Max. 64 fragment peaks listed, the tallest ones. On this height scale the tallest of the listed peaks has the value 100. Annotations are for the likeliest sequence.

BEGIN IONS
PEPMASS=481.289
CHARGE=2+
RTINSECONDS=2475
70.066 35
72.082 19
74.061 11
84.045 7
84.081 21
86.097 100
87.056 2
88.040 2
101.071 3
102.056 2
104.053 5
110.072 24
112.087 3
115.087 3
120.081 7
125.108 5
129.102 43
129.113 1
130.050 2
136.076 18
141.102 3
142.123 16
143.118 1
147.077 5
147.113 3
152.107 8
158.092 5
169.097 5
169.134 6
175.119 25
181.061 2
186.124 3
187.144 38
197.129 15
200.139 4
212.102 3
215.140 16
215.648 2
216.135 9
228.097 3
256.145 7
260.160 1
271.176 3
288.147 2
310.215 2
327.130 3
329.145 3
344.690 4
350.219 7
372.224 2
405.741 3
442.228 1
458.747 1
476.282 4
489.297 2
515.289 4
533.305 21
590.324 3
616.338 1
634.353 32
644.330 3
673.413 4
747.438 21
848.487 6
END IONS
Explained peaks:
74.061,immonium T
86.097,immonium L/I
112.087,immonium R-NH3
129.113,immonium R
158.092,y1-NH3
175.119,y1
187.144,a2
197.129,b2-H2O
215.140,b2
271.176,y2-NH3
310.215,b3-H2O
372.224,y3-NH3
476.282,y4
533.305,y5
616.338,y6-H2O
634.353,y6
747.438,y7
848.487,y8
Top candidate: LTLTGSTLR
Estimated probability: 50%
Other contenders: LTITGSTLR 50%

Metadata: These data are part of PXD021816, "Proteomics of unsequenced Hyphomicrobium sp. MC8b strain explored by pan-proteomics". Sample origin: Hyphomicrobium sp. MC8b. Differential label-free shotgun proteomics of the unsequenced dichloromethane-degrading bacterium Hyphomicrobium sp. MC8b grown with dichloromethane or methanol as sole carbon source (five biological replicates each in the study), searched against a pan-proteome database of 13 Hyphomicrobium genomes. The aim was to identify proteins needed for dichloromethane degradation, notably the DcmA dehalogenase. Sample conditions: strain: MC8b; material: cells; medium: mineral minimal medium; time: exponential phase; genome: PRJEB40967. Protein cleavage by trypsin. Tandem mass spectra were obtained on Q Exactive HF.